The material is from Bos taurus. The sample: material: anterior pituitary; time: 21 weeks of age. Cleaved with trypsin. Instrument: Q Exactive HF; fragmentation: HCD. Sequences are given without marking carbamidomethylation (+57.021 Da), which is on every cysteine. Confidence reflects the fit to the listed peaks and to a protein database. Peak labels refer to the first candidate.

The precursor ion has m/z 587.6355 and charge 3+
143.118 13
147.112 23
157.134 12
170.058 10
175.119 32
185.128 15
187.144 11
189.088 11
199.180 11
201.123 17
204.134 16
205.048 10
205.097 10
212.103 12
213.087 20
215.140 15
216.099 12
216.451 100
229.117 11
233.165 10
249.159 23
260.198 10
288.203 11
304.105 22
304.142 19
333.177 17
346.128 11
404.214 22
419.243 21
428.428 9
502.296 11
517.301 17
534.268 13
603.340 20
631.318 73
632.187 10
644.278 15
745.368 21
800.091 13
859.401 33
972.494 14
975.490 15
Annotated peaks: 147.11 = y(1), 204.13 = y(2), 333.18 = y(3), 404.21 = y(4), 517.30 = y(5), 975.49 = y(9), 216.10 = b(2)
Leading candidate: NTEQSIISEELIAEGK
ID confidence: fairly high
Mods: none | Chemical formula: C74H125N19O30 | Explained intensity: 15% | Bond coverage: 7 of 15 | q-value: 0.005 | Precursor neutral mass: 1759.885 Da
Looks chimeric with: NPEISHLLNNPDIMR [z=3] - 175.12 = y(1), 212.10 = b(2), 419.24 = y(3), 534.27 = y(4), 745.37 = y(6), 972.49 = y(8)